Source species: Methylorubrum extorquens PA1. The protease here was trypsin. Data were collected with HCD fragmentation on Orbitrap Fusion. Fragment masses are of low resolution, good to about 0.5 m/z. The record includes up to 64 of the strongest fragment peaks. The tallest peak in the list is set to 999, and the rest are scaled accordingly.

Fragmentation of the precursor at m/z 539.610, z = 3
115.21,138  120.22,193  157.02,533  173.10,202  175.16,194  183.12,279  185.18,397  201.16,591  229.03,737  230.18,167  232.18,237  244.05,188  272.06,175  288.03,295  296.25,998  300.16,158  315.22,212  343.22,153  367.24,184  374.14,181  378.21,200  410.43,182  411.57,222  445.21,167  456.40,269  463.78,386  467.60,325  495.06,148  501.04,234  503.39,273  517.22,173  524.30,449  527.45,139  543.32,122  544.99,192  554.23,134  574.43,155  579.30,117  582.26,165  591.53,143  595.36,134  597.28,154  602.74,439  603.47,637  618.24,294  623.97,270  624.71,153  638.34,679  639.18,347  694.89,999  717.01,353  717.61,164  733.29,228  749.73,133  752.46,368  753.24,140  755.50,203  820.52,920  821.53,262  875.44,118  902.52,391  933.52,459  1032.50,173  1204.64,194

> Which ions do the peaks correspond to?
157.02 -> y1-H2O; 175.16 -> y1; 201.16 -> a2; 229.03 -> b2; 367.24 -> y6^2+; 374.14 -> y3; 463.78 -> y13^3+; 467.60 -> y8^2+; 517.22 -> y9^2+; 574.43 -> y10^2+; 602.74 -> y11^2+; 618.24 -> y5; 638.34 -> y12^2+; 694.89 -> y13^2+; 733.29 -> y6; 752.46 -> y14^2+; 820.52 -> y7; 821.53 -> y7 isotope; 933.52 -> y8; 1032.50 -> y9; 1204.64 -> y11

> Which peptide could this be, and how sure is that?
LDLAGDVISDEDKAR
Conf.: 0.99

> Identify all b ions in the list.
b2.

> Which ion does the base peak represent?
m/z 694.89 corresponds to y13^2+, i.e. the last 13 residues (LAGDVISDEDKAR), charge 2+.

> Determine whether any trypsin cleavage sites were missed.
The missed-cleavage count is 1, with no cut after K13.